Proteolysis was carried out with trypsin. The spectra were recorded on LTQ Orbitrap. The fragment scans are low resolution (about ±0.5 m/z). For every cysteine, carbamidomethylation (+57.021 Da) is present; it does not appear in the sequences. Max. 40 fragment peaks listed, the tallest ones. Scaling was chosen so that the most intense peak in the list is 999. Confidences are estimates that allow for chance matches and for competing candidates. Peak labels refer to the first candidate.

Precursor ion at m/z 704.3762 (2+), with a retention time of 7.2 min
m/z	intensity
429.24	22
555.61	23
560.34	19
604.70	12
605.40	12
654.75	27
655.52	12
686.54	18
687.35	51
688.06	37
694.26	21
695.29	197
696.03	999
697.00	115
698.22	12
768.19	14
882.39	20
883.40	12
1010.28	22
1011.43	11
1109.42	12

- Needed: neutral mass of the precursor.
  1406.738 Da. Working: subtract the proton mass 1.00728 from the m/z, then multiply by 2.

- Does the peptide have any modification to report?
  No.

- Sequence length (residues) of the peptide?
  Residue count: 13.

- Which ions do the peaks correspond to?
  429.24 = y4-NH3 | 555.61 = y10++ | 694.26 = b7-NH3 | 695.29 = parent-H2O++ | 696.03 = parent-NH3++ | 1010.28 = y9 | 1011.43 = y9 13C

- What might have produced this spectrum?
  QAVVQNAHNSALR
Assignment confidence: very strong

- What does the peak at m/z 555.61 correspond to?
  The peak at m/z 555.61 is the ion y10++, which here means the last 10 residues (VQNAHNSALR), charge 2+.